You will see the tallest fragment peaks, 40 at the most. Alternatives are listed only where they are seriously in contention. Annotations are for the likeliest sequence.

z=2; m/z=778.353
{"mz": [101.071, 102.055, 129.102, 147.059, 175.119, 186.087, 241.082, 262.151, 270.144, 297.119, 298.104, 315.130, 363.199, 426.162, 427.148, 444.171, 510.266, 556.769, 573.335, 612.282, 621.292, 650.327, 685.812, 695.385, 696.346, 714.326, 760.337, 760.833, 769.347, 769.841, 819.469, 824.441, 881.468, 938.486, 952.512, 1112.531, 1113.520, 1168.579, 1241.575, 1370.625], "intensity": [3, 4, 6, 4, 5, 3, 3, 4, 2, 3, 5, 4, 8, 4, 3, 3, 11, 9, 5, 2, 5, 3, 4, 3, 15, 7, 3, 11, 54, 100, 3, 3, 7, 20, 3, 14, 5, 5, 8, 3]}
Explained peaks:
175.119 → y1
262.151 → y2
363.199 → y3
510.266 → y4
696.346 → y5
824.441 → y6
881.468 → y7
938.486 → y8
1112.531 → y9
556.769 → y9++
1241.575 → y10
621.292 → y10++
1370.625 → y11
685.812 → y11++
714.326 → y12++
186.087 → b2
315.130 → b3
444.171 → b4
612.282 → y10-H2O++
297.119 → b3-H2O
298.104 → b3-NH3
426.162 → b4-H2O
427.148 → b4-NH3
101.071 → a1
769.347 → precursor-H2O++
769.841 → precursor-NH3++
102.055 → imm E
Best match: QGEEC(+71.04)GGKWFTSR [0.90]
Mods: propionamide on C5 | Calculated mass: 1554.6885 Da | Cleavages seen: 12 of 12 | From protein: Uncharacterized protein (Amuc_1169, B2URA9) | Position in protein: 395-407 | Neutral mass: 1554.691 Da | Order not shown by the fragments: none

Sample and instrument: Sample from Akkermansia muciniphila ATCC BAA-835. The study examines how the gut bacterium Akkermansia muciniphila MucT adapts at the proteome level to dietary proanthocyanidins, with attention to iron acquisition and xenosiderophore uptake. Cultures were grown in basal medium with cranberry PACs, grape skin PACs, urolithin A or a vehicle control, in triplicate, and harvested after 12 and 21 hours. Experimental condition: strain: MucT (ATCC BAA-835); material: cells; medium: basal medium; treatment: vehicle control; time: 21 h. The sample was digested using trypsin. These are HCD spectra acquired on Orbitrap Exploris 480.